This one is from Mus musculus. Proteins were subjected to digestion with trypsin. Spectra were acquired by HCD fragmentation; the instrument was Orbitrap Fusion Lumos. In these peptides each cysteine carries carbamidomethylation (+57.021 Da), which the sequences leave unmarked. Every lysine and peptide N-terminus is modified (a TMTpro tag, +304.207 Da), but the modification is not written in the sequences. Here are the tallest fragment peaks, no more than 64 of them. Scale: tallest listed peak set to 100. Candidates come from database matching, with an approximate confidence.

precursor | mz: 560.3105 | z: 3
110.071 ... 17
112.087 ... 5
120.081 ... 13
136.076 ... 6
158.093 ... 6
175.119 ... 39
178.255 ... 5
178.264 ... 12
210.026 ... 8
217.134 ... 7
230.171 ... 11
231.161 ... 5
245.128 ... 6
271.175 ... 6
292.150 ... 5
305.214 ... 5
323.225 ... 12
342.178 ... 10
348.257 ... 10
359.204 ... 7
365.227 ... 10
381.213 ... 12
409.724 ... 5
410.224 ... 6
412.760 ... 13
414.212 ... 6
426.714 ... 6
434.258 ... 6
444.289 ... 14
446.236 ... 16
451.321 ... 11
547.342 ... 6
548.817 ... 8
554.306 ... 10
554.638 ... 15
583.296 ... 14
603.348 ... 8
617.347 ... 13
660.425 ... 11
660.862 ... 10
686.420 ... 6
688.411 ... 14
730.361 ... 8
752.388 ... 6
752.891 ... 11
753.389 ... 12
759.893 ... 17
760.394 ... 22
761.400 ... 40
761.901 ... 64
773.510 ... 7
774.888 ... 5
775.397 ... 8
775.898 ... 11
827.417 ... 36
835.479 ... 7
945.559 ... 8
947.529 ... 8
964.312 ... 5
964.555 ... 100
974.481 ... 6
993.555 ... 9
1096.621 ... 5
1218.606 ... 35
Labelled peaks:
* 175.119 = y1 +R
* 359.204 = y3 +PS
* 446.236 = y4 +S
* 583.296 = y5 +H
* 292.150 = y5 2+
* 730.361 = y6 +F
* 827.417 = y7 +P
* 414.212 = y7 2+
* 974.481 = y8 +F
* 1218.606 = y10 +PF
* 231.161 = b1 2+ +R
* 1096.621 = b6
* 548.817 = b6 2+
* 617.347 = b7 2+ +H
* 660.862 = b8 2+ +S
* 158.093 = y1-NH3
* 245.128 = y2-NH3
* 342.178 = y3-NH3
* 271.175 = b2-NH3 2+
* 688.411 = b3-NH3
* 835.479 = b4-NH3
* 554.306 = p-H2O 3+
* 554.638 = p-NH3 3+
* 110.071 = Imm-H
* 112.087 = Imm-R-NH3
* 120.081 = Imm-F
* 305.214 = intact tag
Possible sequences:
#1 RPFFPFHSPSR | 99%
Mods: only the fixed ones | Formula: C74[13C]7H116N20[15N]2O17 | Precursor error: +1.9 ppm | Backbone bonds with an ion: 8 of 10 | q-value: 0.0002 | Protein match: Alpha-crystallin B chain (Cryab, P23927) | Residues: 12-22